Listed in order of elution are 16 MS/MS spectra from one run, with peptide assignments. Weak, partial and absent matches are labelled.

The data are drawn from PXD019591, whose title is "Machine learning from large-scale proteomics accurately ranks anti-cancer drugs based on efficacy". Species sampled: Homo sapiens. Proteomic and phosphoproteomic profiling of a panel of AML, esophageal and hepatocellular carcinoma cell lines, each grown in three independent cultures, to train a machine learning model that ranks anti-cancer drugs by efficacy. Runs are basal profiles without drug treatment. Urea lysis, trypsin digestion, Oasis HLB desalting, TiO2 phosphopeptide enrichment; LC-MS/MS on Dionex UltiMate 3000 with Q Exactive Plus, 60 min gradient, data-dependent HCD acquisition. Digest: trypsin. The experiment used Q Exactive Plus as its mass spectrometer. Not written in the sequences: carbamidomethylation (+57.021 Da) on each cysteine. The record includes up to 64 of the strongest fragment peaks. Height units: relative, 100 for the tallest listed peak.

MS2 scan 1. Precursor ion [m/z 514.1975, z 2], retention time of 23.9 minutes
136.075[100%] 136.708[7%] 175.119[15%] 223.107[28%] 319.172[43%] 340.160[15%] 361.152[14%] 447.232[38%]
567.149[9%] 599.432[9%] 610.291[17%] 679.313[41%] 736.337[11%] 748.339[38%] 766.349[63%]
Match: YSS(ph)YQGSR (prob. 98%)
Measured neutral mass: 1026.380 Da
Explained peaks: 175.119 [y1]; 319.172 [y3]; 447.232 [y4]; 610.291 [y5]; 679.313 [y6-98]; 340.160 [y6-98^2]; 766.349 [y7-98]; 223.107 [a2]; 136.075 [imm. Y]

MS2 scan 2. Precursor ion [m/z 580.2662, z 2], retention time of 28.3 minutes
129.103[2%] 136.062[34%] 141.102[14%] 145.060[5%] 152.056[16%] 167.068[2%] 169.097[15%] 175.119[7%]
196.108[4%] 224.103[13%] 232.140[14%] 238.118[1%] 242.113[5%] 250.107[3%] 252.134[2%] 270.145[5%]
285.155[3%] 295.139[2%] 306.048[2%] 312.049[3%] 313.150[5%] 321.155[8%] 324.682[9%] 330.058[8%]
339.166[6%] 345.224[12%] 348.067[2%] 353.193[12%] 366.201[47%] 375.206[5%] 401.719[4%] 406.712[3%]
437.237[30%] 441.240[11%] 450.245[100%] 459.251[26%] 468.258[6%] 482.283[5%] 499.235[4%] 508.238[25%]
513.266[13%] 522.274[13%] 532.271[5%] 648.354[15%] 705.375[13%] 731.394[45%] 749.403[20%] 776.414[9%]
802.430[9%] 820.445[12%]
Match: GSPATS(ph)PHLGR (prob. 99%)
Measured neutral mass: 1158.518 Da
Explained peaks: 175.119 [y1]; 232.140 [y2]; 345.224 [y3]; 482.283 [y4]; 508.238 [y9^2]; 145.060 [b2]; 242.113 [b3]; 313.150 [b4]; 648.354 [y6-98]; 324.682 [y6-98^2]; 749.403 [y7-98]; 375.206 [y7-98^2]; 820.445 [y8-98]; 459.251 [y9-98^2]; 499.235 [y9-18^2]; 224.103 [b3-18]; 295.139 [b4-18]; 285.155 [a4]; 252.134 [int PAT-18]; 270.145 [int PAT]

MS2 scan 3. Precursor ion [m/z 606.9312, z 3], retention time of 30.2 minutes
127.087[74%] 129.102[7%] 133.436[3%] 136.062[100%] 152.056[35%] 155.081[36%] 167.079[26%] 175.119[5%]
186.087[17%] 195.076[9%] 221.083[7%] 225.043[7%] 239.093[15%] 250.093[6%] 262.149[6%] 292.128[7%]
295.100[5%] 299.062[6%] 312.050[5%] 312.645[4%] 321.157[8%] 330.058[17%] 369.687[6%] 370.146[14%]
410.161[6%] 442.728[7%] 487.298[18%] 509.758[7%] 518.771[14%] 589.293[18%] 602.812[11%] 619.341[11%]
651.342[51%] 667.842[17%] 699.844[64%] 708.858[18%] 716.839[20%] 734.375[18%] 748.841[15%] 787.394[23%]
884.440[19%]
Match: unassigned
Measured neutral mass: 1817.772 Da

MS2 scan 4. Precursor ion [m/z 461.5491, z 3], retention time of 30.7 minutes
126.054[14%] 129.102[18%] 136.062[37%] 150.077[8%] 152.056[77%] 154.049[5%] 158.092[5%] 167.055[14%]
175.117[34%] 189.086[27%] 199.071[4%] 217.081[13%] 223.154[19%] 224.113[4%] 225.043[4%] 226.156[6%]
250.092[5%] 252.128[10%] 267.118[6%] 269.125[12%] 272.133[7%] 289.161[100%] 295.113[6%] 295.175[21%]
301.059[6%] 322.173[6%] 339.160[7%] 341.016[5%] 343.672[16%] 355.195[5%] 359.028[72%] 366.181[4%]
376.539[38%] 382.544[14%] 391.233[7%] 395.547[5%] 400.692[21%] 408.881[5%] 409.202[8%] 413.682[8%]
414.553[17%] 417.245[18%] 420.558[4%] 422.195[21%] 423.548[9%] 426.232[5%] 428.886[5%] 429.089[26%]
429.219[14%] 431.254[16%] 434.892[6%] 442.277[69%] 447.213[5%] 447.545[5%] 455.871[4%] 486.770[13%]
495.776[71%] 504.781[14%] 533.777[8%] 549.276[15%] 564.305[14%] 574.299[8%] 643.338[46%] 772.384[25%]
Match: no peptide assigned
Measured neutral mass: 1381.625 Da

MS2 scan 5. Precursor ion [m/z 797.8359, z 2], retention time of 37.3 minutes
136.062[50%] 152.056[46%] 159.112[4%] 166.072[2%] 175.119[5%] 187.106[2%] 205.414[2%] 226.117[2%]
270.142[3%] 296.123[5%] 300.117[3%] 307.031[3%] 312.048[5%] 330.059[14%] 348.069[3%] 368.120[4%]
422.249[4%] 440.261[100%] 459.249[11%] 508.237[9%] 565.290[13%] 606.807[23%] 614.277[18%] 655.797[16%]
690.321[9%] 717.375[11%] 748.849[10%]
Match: SVT(ph)PDSLGHT(ph)PPAR (prob. 85%) or SVT(ph)PDS(ph)LGHTPPAR (prob. 5%)
The doubt is over which residue is modified.
Measured neutral mass: 1593.657 Da
Explained peaks under the best match: 175.119 [y1]; 440.261 [y4]; 508.237 [y9^2]; 614.277 [y11^2]; 187.106 [b2]; 368.120 [b3]; 422.249 [y4-18]; 717.375 [y7-98]; 459.249 [y9-98^2]; 565.290 [y11-98^2]; 655.797 [y12-98^2]; 270.142 [b3-98]; 159.112 [a2]; 748.849 [precursor-98^2]; 300.117 [int PDS]

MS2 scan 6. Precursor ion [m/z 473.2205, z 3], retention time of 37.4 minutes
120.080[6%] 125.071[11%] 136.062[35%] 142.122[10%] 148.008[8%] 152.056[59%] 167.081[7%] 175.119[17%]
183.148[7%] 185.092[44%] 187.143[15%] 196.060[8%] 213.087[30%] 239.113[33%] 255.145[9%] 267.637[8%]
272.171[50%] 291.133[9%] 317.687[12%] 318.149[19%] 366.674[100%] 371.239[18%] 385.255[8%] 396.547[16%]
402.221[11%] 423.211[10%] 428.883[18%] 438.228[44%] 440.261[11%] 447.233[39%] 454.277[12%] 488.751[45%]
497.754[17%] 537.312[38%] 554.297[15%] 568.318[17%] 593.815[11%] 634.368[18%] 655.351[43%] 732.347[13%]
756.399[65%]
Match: DPLTHTSNS(ph)LPR (prob. 98%)
Measured neutral mass: 1416.640 Da
Explained peaks: 175.119 [y1]; 272.171 [y2]; 385.255 [y3]; 213.087 [b2]; 255.145 [y2-17]; 454.277 [y4-98]; 568.318 [y5-98]; 655.351 [y6-98]; 756.399 [y7-98]; 447.233 [y8-98^2]; 497.754 [y9-98^2]; 554.297 [y10-98^2]; 185.092 [a2]

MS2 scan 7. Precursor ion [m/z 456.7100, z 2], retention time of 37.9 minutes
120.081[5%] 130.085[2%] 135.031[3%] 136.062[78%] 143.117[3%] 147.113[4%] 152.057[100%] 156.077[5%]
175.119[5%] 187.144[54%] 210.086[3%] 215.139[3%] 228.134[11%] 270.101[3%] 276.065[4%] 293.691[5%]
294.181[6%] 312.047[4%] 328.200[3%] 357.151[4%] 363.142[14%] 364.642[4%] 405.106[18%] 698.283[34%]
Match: unidentified
Measured neutral mass: 911.405 Da

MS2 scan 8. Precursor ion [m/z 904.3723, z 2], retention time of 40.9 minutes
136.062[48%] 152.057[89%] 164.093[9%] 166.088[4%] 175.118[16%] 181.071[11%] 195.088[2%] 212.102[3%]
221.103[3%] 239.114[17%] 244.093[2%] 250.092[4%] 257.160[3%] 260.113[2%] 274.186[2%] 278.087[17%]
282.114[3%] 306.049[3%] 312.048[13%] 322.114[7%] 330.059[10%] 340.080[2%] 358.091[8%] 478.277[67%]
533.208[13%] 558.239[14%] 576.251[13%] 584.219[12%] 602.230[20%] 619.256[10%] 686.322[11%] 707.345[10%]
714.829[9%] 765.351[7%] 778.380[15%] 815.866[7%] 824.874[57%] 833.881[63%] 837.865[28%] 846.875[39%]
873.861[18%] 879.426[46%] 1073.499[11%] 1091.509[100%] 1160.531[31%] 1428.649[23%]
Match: unidentified
Measured neutral mass: 1806.730 Da

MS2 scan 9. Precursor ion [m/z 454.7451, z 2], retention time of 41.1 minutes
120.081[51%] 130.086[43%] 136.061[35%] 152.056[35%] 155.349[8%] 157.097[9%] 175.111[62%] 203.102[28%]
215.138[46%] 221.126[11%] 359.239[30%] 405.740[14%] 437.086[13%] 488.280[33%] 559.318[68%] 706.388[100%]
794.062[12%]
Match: no reliable match
Measured neutral mass: 907.476 Da

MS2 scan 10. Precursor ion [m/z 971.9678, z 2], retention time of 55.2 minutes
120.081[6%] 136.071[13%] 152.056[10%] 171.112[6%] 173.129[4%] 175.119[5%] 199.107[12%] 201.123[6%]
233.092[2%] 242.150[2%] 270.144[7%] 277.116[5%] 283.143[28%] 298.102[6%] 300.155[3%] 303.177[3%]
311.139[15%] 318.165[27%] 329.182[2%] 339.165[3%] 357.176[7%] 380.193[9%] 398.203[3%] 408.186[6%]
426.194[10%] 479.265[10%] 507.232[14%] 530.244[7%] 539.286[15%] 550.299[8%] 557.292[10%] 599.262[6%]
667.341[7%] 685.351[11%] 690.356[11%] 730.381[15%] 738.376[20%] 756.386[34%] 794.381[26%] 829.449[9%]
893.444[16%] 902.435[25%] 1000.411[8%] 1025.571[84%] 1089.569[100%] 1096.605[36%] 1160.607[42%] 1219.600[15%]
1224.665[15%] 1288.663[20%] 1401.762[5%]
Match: SLS(ph)SSLQAPVVSTVGM(ox)QR (prob. 40%) or SLSS(ph)SLQAPVVSTVGM(ox)QR (prob. 25%) or SLSSS(ph)LQAPVVSTVGM(ox)QR (prob. 25%) or S(ph)LSSSLQAPVVSTVGM(ox)QR (prob. 10%)
The doubt is over which residue is modified.
Measured neutral mass: 1941.921 Da
Explained peaks under the best match: 175.119 [y1]; 303.177 [y2]; 507.232 [y4]; 794.381 [y7]; 893.444 [y8]; 1089.569 [y10]; 1160.607 [y11]; 1288.663 [y12]; 201.123 [b2]; 730.381 [y7-64]; 829.449 [y8-64]; 1025.571 [y10-64]; 1096.605 [y11-64]; 1224.665 [y12-64]; 270.144 [b3-98]; 357.176 [b4-98]; 557.292 [b6-98]; 685.351 [b7-98]; 756.386 [b8-98]; 173.129 [a2]; 242.150 [int LQ]; 329.182 [int SLQ]

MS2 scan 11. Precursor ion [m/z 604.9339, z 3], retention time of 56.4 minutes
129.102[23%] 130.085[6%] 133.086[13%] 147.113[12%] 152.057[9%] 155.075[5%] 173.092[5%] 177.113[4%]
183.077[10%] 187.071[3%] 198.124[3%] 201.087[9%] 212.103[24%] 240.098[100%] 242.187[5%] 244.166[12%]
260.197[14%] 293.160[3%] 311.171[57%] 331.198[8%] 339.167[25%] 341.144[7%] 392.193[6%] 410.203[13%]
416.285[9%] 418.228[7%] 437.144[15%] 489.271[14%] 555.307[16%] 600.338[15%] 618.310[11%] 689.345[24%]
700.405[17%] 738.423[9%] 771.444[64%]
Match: AS(ph)LGSLEGEAEAEASSPK (prob. 65%) or ASLGS(ph)LEGEAEAEASSPK (prob. 25%)
The doubt is over which residue is modified.
Measured neutral mass: 1811.780 Da
Explained peaks under the best match: 147.113 [y1]; 244.166 [y2]; 331.198 [y3]; 418.228 [y4]; 489.271 [y5]; 618.310 [y6]; 689.345 [y7]; 129.102 [y1-18]; 130.085 [y1-17]; 311.171 [b4-98]

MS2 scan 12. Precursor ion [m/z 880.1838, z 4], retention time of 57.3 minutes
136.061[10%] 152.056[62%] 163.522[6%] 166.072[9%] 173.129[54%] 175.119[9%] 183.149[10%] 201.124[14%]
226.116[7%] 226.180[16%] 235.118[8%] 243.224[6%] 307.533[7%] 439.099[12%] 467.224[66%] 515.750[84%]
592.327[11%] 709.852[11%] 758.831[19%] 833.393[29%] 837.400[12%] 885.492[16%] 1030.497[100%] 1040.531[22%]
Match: unidentified
Measured neutral mass: 3516.706 Da

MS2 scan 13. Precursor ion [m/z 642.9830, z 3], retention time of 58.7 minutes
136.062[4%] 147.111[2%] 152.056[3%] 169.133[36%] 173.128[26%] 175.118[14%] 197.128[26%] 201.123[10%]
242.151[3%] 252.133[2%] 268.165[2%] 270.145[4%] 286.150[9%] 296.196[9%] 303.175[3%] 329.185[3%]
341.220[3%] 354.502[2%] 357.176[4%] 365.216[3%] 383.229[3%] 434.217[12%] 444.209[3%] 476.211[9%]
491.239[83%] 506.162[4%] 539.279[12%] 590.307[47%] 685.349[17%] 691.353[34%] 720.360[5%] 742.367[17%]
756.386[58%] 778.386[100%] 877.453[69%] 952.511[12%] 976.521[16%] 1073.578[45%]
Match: SLS(ph)SSLQAPVVSTVGMQR (prob. 45%) or SLSSS(ph)LQAPVVSTVGMQR (prob. 25%) or SLSS(ph)SLQAPVVSTVGMQR (prob. 25%) or S(ph)LSSSLQAPVVSTVGMQR (prob. 5%)
The doubt is over which residue is modified.
Measured neutral mass: 1925.927 Da
Explained peaks under the best match: 175.118 [y1]; 303.175 [y2]; 434.217 [y3]; 491.239 [y4]; 590.307 [y5]; 691.353 [y6]; 778.386 [y7]; 877.453 [y8]; 976.521 [y9]; 1073.578 [y10]; 201.123 [b2]; 286.150 [y2-17]; 270.145 [b3-98]; 357.176 [b4-98]; 444.209 [b5-98]; 685.349 [b7-98]; 756.386 [b8-98]; 952.511 [b10-98]; 173.128 [a2]; 169.133 [int PV-28]; 197.128 [int PV]; 242.151 [int LQ]; 268.165 [int APV]; 296.196 [int PVV]; 383.229 [int PVVS]

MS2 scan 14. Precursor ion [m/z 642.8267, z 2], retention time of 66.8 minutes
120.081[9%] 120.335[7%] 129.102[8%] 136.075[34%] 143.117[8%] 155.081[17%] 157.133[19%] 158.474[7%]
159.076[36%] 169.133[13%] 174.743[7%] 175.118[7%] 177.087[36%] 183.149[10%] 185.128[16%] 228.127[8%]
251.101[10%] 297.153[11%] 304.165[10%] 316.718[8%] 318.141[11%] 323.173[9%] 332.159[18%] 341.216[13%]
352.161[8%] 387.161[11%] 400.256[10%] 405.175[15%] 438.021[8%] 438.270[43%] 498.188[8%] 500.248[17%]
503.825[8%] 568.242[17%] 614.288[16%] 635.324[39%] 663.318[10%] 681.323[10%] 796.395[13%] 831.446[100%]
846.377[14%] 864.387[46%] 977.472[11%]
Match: not identified
Measured neutral mass: 1283.639 Da

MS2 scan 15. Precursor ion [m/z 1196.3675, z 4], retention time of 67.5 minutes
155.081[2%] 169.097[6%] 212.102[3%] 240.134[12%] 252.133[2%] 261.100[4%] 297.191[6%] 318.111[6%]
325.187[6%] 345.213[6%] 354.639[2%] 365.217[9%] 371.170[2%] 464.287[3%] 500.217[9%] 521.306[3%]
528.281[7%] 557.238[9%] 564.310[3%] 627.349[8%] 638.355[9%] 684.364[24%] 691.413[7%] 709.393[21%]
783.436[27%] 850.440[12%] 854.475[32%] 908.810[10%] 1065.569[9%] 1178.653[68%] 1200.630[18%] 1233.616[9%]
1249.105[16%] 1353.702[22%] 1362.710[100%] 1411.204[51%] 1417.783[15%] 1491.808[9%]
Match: unidentified
Measured neutral mass: 4781.441 Da

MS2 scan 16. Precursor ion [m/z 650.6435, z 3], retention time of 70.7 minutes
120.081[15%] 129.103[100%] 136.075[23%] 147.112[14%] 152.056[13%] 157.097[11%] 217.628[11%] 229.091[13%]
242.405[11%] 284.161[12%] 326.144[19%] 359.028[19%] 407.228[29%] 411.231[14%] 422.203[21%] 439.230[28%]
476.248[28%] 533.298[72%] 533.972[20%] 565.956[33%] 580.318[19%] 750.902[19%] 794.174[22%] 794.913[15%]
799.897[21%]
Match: not identified
Measured neutral mass: 1948.909 Da